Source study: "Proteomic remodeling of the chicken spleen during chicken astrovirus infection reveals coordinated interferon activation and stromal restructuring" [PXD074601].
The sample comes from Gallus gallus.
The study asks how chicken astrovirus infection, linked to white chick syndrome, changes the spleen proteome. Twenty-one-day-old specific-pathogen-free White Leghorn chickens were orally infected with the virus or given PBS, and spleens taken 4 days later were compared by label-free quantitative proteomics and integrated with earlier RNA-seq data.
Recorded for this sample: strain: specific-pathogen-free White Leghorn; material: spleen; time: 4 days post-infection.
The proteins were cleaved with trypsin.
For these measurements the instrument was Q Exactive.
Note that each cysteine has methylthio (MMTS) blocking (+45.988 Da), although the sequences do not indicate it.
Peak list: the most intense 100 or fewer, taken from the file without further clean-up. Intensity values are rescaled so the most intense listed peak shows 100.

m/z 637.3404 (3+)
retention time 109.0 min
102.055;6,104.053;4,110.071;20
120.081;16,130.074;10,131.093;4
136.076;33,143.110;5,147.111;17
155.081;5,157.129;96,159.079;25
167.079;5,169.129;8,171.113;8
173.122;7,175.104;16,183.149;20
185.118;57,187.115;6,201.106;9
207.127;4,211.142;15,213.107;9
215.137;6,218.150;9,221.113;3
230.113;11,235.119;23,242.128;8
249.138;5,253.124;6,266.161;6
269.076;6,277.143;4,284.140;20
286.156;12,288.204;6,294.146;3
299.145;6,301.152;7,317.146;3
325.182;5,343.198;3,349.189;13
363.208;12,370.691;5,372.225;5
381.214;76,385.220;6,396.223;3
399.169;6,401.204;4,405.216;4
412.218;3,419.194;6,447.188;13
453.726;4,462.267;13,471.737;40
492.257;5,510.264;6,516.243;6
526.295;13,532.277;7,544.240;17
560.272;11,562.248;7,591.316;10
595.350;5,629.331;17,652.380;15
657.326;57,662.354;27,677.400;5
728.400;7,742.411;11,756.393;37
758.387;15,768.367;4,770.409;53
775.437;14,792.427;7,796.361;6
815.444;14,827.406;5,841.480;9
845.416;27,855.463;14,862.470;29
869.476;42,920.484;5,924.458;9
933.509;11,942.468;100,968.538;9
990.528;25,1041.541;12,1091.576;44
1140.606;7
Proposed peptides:
1. LPPGEYIVVPSTFEPHK (prob. 0.99)
Molecular formula: C91H136N20O25
Mass error: +0.4 ppm
Explained intensity: 41%
Backbone bonds with an ion: 9 of 16
Labelled peaks:
147.11	y1
510.26	y4
758.39	y6
845.42	y7
942.47	y8
471.74	y8^2
1041.54	y9
1140.61	y10
211.14	b2
657.33	b6
770.41	b7
869.48	b8
968.54	b9
266.16	y2-H2O
492.26	y4-H2O
370.69	y6-H2O^2
827.41	y7-H2O
924.46	y8-H2O
183.15	a2
629.33	a6
742.41	a7
841.48	a8
447.19	PGEY internal
544.24	PPGEY internal
560.27	PGEYI internal
562.25	PSTFE internal
102.06	imm(E)
110.07	imm(H)
120.08	imm(F)
136.08	imm(Y)